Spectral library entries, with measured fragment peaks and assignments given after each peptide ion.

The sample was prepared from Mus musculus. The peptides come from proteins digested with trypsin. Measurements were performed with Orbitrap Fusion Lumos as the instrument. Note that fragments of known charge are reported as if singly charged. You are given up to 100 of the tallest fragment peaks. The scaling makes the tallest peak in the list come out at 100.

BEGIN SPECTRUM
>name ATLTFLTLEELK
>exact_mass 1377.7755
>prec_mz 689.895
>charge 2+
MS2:
110.071 = 3; 113.396 = 2; 114.132 = 1; 120.080 = 11 imm F; 129.102 = 12 y(1)-H2O; 136.076 = 14;
143.117 = 6; 145.097 = 5 a(2); 147.113 = 12 y(1); 155.081 = 2 b(2)-H2O; 159.091 = 5; 173.092 = 13 b(2);
173.128 = 3; 175.119 = 2; 181.060 = 2; 187.144 = 10 int(TL-CO); 190.052 = 2; 190.694 = 2;
191.189 = 2; 201.123 = 5; 205.265 = 2; 215.138 = 15 int(TL); 228.098 = 3; 235.107 = 2;
248.817 = 2; 252.098 = 3; 260.196 = 4 y(2); 268.165 = 28 b(3)-H2O; 304.161 = 2; 319.107 = 2;
362.207 = 3 int(LTF); 369.213 = 9 b(4)-H2O; 387.224 = 4 b(4); 388.133 = 2; 389.238 = 6 y(3); 411.222 = 2;
447.255 = 16; 458.170 = 6; 488.288 = 2; 489.180 = 2; 503.258 = 2; 514.654 = 2;
518.280 = 6 y(4); 520.585 = 2; 560.216 = 12; 571.253 = 3; 575.318 = 3; 628.350 = 3;
629.362 = 3 b(6)-H2O; 631.365 = 15 y(5); 637.355 = 2; 662.307 = 3; 673.301 = 7; 704.360 = 2;
732.413 = 43 y(6); 751.881 = 3; 787.435 = 5; 793.829 = 3; 844.454 = 14; 844.916 = 19;
845.500 = 65 y(7); 868.422 = 3; 908.327 = 3; 909.317 = 3; 931.487 = 81; 941.467 = 2;
992.564 = 100 y(8); 1044.573 = 22; 1093.613 = 88 y(9); 1179.576 = 3; 1189.697 = 3; 1206.700 = 16 y(10);
1342.126 = 2; 1360.767 = 16
END SPECTRUM
Reliability: firm, 99%

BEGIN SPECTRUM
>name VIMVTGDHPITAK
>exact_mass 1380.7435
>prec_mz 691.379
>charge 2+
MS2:
110.071 = 2 imm H; 129.102 = 3 y(1)-H2O; 136.075 = 2; 143.284 = 1; 147.113 = 2 y(1); 158.409 = 1;
175.118 = 1; 178.291 = 4; 181.060 = 2; 185.165 = 25 a(2); 196.293 = 1; 198.087 = 10;
203.121 = 3 int(MV-CO); 213.159 = 28 b(2); 231.115 = 1 int(MV); 240.133 = 2 int(VTG-H2O); 255.968 = 1; 258.144 = 1 int(VTG);
260.103 = 1; 267.102 = 1; 294.508 = 1; 299.177 = 3; 311.170 = 1; 326.191 = 1 b(3)-H2O;
344.199 = 17 b(3); 358.210 = 1; 359.192 = 6; 373.294 = 1; 381.059 = 1; 386.684 = 1;
443.267 = 3 b(4); 470.248 = 3 y(9)^2+; 519.783 = 9 y(10)^2+; 529.333 = 8 y(5); 560.280 = 1; 576.297 = 3 y(11)-H2O^2+;
630.325 = 2; 638.339 = 2; 641.841 = 2 y(12)^2+; 666.392 = 9 y(6); 684.308 = 3; 756.373 = 1;
838.441 = 20 y(8); 889.733 = 5; 939.488 = 58 y(9); 1005.839 = 2; 1010.875 = 2; 1023.490 = 13;
1038.554 = 34 y(10); 1063.546 = 2; 1078.587 = 12; 1169.594 = 100 y(11)
END SPECTRUM
Reliability: firm, 99%

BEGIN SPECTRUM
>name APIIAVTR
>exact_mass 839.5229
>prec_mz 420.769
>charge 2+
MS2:
110.071 = 1; 116.070 = 2; 120.081 = 14; 129.102 = 5; 130.086 = 2; 136.075 = 4;
141.102 = 20 a(2); 143.081 = 1; 147.112 = 3; 159.091 = 1; 169.097 = 24 b(2); 175.119 = 7 y(1);
178.294 = 2; 183.149 = 18 int(PI-CO); 185.164 = 3; 197.127 = 2; 199.180 = 4; 211.144 = 14 int(PI);
216.098 = 2; 217.095 = 1; 254.186 = 1 a(3); 263.102 = 1; 276.167 = 2 y(2); 282.180 = 14 b(3);
324.227 = 5 int(PII); 359.238 = 3; 367.269 = 4 a(4); 375.234 = 7 y(3); 381.212 = 3; 395.264 = 4 b(4);
412.259 = 7 precursor-NH3^2+; 431.189 = 4; 446.271 = 52 y(4); 447.224 = 1; 480.725 = 5; 559.355 = 100 y(5);
585.407 = 2; 657.353 = 1; 672.439 = 67 y(6); 692.359 = 8; 713.338 = 2; 769.491 = 60 y(7);
850.396 = 3; 1079.502 = 7; 1178.569 = 2
END SPECTRUM
Reliability: firm, 99%

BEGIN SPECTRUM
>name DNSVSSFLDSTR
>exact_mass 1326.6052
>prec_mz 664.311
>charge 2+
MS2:
110.071 = 3; 116.269 = 2; 120.081 = 3 imm F; 120.954 = 2; 121.824 = 2; 126.680 = 2;
129.102 = 2; 130.639 = 2; 132.077 = 2; 136.075 = 22; 136.097 = 2; 147.113 = 4;
156.049 = 2; 185.166 = 3; 193.867 = 2; 210.421 = 3; 216.098 = 6; 228.133 = 3;
230.077 = 5 b(2); 263.502 = 2; 274.047 = 4; 287.529 = 3; 299.099 = 17 b(3)-H2O; 299.170 = 4;
317.108 = 6 b(3); 328.160 = 3; 398.167 = 5 b(4)-H2O; 399.222 = 3; 412.720 = 3; 441.246 = 6;
560.280 = 8; 591.311 = 3 y(5); 645.336 = 98; 738.382 = 5 y(6); 769.598 = 3; 773.394 = 33;
809.917 = 3; 824.432 = 6; 825.406 = 8 y(7); 831.428 = 3; 831.514 = 4; 836.277 = 61;
882.432 = 5; 886.480 = 15; 912.444 = 100 y(8); 921.912 = 3; 923.494 = 4; 924.505 = 7;
957.515 = 7; 1011.502 = 3 y(9); 1043.578 = 5; 1071.563 = 5; 1072.553 = 4; 1098.539 = 3 y(10);
1878.891 = 8
END SPECTRUM
Reliability: firm, 99%

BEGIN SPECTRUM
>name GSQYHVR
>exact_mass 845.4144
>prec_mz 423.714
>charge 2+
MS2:
110.071 = 7 imm H; 117.066 = 6 a(2); 127.050 = 3 b(2)-H2O; 129.065 = 2; 129.102 = 14; 129.344 = 1;
130.086 = 4; 130.347 = 1; 136.076 = 4 imm Y; 140.864 = 1; 141.694 = 2; 144.077 = 1;
145.061 = 12 b(2); 147.113 = 16; 148.050 = 3; 148.055 = 3; 148.061 = 12; 148.068 = 3;
148.073 = 4; 148.079 = 2; 149.023 = 17; 162.087 = 1; 173.092 = 2; 175.119 = 29 y(1);
187.728 = 1; 196.355 = 1; 199.060 = 1; 201.086 = 2; 206.126 = 7; 216.513 = 1;
221.961 = 21; 235.081 = 3; 239.971 = 6; 241.083 = 1; 249.159 = 11; 252.109 = 12;
255.108 = 11 b(3)-H2O; 273.118 = 4 b(3); 274.187 = 22 y(2); 278.023 = 39; 287.658 = 6 y(4)^2+; 288.202 = 30;
296.033 = 9; 306.677 = 13; 327.832 = 39; 340.024 = 7; 342.683 = 12; 345.841 = 14;
351.686 = 3 y(5)^2+; 363.156 = 92; 368.679 = 10; 403.230 = 6; 405.786 = 10; 411.245 = 52 y(3);
482.192 = 2; 500.318 = 3; 574.309 = 100 y(4); 612.345 = 10; 646.313 = 6; 685.340 = 64 y(5)-NH3;
702.367 = 41 y(5); 789.399 = 22 y(6); 811.385 = 9; 828.406 = 38; 846.419 = 67 precursor; 846.477 = 7;
981.461 = 10
END SPECTRUM
Reliability: firm, 99%